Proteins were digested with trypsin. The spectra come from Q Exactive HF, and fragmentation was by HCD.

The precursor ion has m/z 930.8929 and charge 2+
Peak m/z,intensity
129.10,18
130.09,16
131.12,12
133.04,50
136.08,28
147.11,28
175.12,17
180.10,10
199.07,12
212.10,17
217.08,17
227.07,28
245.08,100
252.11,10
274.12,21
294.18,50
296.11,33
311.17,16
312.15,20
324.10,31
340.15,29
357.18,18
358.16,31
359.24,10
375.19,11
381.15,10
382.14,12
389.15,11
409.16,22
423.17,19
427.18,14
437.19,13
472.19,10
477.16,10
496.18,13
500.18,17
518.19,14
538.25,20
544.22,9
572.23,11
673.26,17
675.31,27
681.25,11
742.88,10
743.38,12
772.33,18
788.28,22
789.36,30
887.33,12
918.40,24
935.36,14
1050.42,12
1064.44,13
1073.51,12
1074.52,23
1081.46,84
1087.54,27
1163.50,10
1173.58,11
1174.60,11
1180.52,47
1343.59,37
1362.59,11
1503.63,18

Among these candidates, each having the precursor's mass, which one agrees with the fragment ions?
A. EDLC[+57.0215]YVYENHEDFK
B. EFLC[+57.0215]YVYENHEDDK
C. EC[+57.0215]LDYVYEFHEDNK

It's A: EDLC[+57.0215]YVYENHEDFK. Ion matches (b and y): 14 for A, 1 for B and 8 for C.

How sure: high
Assigned peaks:
b(2)+: 245.08
y(8)+: 1081.46
y(2)+: 294.18
immonium C(cam): 133.04
y(9)+: 1180.52
y(10)+: 1343.59
C[+57.0215]Y-CO internal: 296.11
C[+57.0215]Y internal: 324.10
b(3)+: 358.16
y(6)+: 789.36
b(3)-H2O+: 340.15
immonium Y: 136.08
b(2)-H2O+: 227.07
y(1)+: 147.11
y(5)+: 675.31
y(7)+: 918.40
LC[+57.0215] internal: 274.12
y(4)+: 538.25
C[+57.0215]YV internal: 423.17
y(11)+: 1503.63
y(1)-H2O+: 129.10
y(6)-NH3+: 772.33
a(2)+: 217.08
b(4)-H2O+: 500.18
y(1)-NH3+: 130.09
b(4)+: 518.19
y(8)-NH3+: 1064.44
NHED internal: 496.18
LC[+57.0215]Y internal: 437.19
HED internal: 382.14
DLC[+57.0215] internal: 389.15
b(5)+: 681.25
y(9)-NH3+: 1163.50
ENH internal: 381.15
NH internal: 252.11